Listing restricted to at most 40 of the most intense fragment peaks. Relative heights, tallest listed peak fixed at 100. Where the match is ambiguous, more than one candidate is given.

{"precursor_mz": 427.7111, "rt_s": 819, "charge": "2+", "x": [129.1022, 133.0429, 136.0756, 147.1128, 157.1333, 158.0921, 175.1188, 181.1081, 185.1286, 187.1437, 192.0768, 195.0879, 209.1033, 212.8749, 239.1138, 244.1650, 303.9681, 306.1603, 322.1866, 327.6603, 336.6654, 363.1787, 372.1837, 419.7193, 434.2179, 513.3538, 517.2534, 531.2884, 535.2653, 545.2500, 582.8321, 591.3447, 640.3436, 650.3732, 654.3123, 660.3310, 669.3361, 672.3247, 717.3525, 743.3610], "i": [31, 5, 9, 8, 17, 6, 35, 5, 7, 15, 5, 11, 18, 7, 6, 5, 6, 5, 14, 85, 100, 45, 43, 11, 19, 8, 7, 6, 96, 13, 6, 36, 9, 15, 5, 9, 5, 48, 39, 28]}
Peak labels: 158.0921: y1-NH3 | 175.1188: y1 | 195.0879: b2 | 531.2884: y4 | 660.3310: y5 | 717.3525: y6
Peptide candidates:
  HGELQDR | 75%

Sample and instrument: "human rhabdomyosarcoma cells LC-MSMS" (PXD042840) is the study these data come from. The biological source of the sample is Homo sapiens. The sample: run type: blank. Protease for the digest: trypsin. Instrument and fragmentation method: Q Exactive HF, HCD.